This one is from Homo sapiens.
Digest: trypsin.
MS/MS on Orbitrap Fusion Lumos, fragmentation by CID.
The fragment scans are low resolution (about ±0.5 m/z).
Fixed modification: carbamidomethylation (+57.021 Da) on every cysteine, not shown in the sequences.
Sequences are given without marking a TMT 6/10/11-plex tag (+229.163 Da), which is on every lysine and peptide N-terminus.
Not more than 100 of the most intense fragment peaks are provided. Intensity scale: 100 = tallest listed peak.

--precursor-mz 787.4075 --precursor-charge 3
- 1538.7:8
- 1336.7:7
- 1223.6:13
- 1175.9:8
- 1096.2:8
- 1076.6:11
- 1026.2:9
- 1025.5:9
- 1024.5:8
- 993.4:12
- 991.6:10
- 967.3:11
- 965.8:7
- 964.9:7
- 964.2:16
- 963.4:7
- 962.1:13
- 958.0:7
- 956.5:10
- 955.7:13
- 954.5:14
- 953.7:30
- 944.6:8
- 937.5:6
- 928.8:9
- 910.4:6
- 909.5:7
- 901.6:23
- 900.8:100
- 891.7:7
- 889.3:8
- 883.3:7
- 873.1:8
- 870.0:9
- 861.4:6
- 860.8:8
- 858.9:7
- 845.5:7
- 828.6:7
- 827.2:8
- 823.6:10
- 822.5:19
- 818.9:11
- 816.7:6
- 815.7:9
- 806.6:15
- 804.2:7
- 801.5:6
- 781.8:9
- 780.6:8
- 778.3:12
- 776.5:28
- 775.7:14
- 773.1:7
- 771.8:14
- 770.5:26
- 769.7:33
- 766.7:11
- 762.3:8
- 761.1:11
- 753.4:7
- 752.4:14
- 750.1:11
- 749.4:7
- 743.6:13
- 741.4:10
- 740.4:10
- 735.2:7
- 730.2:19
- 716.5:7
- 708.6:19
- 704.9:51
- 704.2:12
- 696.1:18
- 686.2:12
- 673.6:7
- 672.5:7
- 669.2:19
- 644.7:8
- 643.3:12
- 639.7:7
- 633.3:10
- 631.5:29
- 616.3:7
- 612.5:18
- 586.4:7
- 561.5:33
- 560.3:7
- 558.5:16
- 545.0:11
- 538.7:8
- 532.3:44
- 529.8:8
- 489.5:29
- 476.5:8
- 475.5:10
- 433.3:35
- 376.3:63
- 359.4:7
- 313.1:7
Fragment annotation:
y1: 376.3
y2: 433.3
y3: 561.5
y4: 708.6
y5: 822.5
y6: 953.7
y7: 1024.5
y9++: 643.3
y13++: 815.7
y14++: 873.1
b5: 845.5
b8: 1076.6
b8++: 538.7
b9: 1223.6
b9++: 612.5
b10: 1336.7
b10++: 669.2
b11++: 704.9
b12: 1538.7
b12++: 769.7
b13++: 827.2
b14++: 900.8
b16++: 993.4
y13-H2O++: 806.6
b8-H2O++: 529.8
b12-H2O++: 761.1
b15-H2O++: 955.7
a7: 991.6
parent-H2O+++: 781.8
y5 iso1: 823.6
Shortlist:
  CLLDNSSGFLAMNFQGK [very strong]
Molecular formula: C98[13C]8H168N24[15N]2O30S2
Calculated monoisotopic mass: 2359.2070 Da
Error: -2.7 ppm
Matched intensity: 44%
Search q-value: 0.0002
Protein match: Aryl hydrocarbon receptor (AHR, P35869)
Protein positions: 226-242
Protein's organism: Homo sapiens
Precursor neutral mass: 2359.201 Da
Order taken from the database: C1-L3, S6-G8